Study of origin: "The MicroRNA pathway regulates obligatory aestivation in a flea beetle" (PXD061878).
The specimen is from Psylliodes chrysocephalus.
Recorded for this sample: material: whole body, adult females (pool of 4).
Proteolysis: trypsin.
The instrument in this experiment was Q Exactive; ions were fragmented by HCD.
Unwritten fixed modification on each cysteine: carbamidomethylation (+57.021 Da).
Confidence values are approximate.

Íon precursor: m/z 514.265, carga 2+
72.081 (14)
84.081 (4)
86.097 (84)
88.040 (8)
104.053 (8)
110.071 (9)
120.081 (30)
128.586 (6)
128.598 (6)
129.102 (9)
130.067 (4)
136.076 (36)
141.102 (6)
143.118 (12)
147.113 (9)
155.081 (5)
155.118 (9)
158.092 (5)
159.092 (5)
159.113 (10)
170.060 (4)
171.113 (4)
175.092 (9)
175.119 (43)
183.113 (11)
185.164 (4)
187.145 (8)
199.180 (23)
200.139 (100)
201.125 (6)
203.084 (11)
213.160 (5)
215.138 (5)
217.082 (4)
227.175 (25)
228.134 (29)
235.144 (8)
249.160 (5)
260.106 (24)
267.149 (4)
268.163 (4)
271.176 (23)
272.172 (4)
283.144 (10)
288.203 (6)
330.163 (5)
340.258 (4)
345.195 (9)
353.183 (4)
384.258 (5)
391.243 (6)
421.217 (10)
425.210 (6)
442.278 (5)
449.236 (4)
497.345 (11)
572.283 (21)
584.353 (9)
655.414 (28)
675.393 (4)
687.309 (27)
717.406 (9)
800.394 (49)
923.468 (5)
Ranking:
1. NIIDFYSR, firm, 99%
Calculated monoisotopic mass: 1026.5134 Da | Protein: Leucine-rich repeat-containing protein 59 (PSYICH_LOCUS1295, A0A9P0G6D4) | Position in protein: 139-146 | Protein's organism: Psylliodes chrysocephalus | Order taken from the database: N1-I2, Y6-S7
Fragment assignments:
imm L/I 86.097
imm D 88.040
imm F 120.081
imm Y 136.076
y1-NH3 158.092
y1 175.119
II-CO internal 199.180
a2 200.139
II internal 227.175
b2 228.134
y3 425.210
y4 572.283
y5 687.309
y6 800.394